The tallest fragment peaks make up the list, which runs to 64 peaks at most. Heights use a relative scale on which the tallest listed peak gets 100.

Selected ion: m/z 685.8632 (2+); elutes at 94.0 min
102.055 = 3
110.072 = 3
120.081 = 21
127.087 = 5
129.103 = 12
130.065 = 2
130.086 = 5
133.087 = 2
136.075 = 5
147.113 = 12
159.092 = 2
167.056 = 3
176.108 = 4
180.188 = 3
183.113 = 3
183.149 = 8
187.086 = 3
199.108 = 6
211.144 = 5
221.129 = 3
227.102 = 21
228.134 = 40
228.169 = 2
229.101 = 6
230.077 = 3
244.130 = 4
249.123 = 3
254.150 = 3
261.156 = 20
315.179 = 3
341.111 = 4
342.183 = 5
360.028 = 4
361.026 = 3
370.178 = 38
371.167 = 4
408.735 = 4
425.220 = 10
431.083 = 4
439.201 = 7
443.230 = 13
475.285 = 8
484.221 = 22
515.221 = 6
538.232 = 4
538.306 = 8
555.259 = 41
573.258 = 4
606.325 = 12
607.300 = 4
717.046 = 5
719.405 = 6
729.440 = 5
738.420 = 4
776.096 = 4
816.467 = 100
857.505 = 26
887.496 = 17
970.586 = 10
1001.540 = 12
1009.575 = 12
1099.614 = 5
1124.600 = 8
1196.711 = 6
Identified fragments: 147.11 = y1 +K, 261.16 = y2 +N, 475.29 = y4 +TI, 606.33 = y5 +M, 719.41 = y6 +I, 816.47 = y7 +P, 408.74 = y7^2, 887.50 = y8 +A, 1001.54 = y9 +N, 370.18 = b3 +C(pyrocam)LL, 484.22 = b4 +N, 555.26 = b5 +A, 129.10 = y1-18, 130.09 = y1-17, 244.13 = y2-17, 538.23 = b5-17, 229.10 = a2, 342.18 = a3, 183.15 = int. PI-28, 211.14 = int. PI, 228.13 = int. LN, 443.23 = int. PIMT
First choice: C(pyrocam)LLNAPIMTINK [moderate]
Precursor neutral mass: 1369.712 Da

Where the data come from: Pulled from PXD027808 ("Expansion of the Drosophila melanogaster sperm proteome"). The sample analysed here came from Drosophila melanogaster. The sample: strain: w1118; material: sperm from seminal vesicles; time: 7 days old; medium: cornmeal medium. Digest: trypsin. Instrument for these spectra: Q Exactive.